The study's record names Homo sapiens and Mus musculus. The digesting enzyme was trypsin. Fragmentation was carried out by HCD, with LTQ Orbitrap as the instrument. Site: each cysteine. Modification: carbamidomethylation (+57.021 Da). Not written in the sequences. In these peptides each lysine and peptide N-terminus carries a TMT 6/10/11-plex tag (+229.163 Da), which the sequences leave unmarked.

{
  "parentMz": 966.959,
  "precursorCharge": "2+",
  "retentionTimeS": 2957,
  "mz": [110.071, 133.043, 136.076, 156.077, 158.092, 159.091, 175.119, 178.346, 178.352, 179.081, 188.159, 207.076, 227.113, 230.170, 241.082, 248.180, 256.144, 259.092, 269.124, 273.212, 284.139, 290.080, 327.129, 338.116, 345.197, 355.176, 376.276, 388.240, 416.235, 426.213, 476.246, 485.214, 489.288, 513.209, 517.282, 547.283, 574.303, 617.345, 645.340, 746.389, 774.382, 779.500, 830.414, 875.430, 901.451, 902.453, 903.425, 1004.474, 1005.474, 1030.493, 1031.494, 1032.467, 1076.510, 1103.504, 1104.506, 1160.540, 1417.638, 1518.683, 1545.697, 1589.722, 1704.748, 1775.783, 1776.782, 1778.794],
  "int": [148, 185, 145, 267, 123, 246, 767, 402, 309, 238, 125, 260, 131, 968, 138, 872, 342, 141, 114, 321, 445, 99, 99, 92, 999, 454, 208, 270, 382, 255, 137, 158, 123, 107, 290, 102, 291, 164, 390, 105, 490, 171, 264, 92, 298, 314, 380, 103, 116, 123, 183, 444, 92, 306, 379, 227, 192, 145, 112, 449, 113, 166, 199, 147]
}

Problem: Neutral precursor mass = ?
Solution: In daltons, 1931.903, from (m/z − 1.00728) × 2.

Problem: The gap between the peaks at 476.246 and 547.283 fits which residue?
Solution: Gap 71.037: alanine (A), residue mass 71.037.

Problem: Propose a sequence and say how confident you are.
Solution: DATGAEEEAPWAATER, probability 0.99

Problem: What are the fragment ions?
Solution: y1-NH3+ = 158.092, Imm-W = 159.091, y1+ = 175.119, cleaved tag = 230.170, b1+ = 345.197, internal APW = 355.176, a2+ = 388.240, b2+ = 416.235, internal APWA = 426.213, y4+ = 476.246, a3+ = 489.288, b3+ = 517.282, y5+ = 547.283, b4+ = 574.303, a5+ = 617.345, b5+ = 645.340, a6+ = 746.389, b6+ = 774.382, y7+ = 830.414, a7+ = 875.430, y8+ = 901.451, y8+ 13C = 902.453, b7+ = 903.425, a8+ = 1004.474, a8+ 13C = 1005.474, y9+ = 1030.493, b8+ = 1032.467, b9+ = 1103.504, b9+ 13C = 1104.506

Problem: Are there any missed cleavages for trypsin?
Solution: Count: 0.